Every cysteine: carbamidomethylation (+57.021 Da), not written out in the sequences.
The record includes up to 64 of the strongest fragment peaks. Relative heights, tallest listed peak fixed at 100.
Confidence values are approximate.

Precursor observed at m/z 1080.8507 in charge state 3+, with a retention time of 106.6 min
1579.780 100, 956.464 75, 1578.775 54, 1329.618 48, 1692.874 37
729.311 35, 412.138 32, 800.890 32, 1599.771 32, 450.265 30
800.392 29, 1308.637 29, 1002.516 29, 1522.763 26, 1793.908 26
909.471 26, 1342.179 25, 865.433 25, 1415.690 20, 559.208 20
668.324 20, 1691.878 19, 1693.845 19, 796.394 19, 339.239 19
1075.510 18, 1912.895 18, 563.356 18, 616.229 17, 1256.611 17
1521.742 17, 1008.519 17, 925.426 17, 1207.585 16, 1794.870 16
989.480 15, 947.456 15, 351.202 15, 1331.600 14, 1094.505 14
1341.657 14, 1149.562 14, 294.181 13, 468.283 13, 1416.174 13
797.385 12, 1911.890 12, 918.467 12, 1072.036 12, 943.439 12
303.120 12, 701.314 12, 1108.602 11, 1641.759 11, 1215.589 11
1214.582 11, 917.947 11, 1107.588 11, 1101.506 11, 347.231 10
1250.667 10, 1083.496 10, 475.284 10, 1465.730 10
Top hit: NCHFGITISAIDPTNPGHTLNDNFEQLSK [secure]
Calculated mass: 3239.5306 Da | Mass error: -0.1 ppm | Explained intensity: 45% | Cleavages seen: 15 of 28 | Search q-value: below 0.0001 | Protein: Uncharacterized protein (BATR1942_03655, A0ABM5LV06) | Species: Bacillus atrophaeus | Measured neutral mass: 3239.530 Da | Stretches of unproven order: N1-H3, T7-I8, S9-A10, P13-N15, P16-H18, N21-D22, N23-E25, L27-K29
Annotation:
347.23: y3
475.28: y4
865.43: y7
1094.51: y9
1207.59: y10
1308.64: y11
1599.77: y14
800.39: y14(2+)
1911.89: y17
956.46: y17(2+)
1149.56: y21(2+)
1256.61: y23(2+)
1341.66: y25(2+)
412.14: b3
559.21: b4
616.23: b5
729.31: b6
943.44: b8
1101.51: b10
1214.58: b11
1329.62: b12
1641.76: b15
947.46: y17-18(2+)
925.43: b8-18
1083.50: b10-18
701.31: a6
800.89: y14(2+) M+1
1215.59: b11 M+1
1912.90: y17 M+1

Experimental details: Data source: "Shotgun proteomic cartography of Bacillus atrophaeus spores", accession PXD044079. The sample derives from Bacillus atrophaeus ATCC 9372. Recorded for this sample: strain: ATCC 9372; material: spores; extract: SDS-PAGE single band, trypsin digest. Digested with trypsin. Analysis was carried out on Q Exactive HF.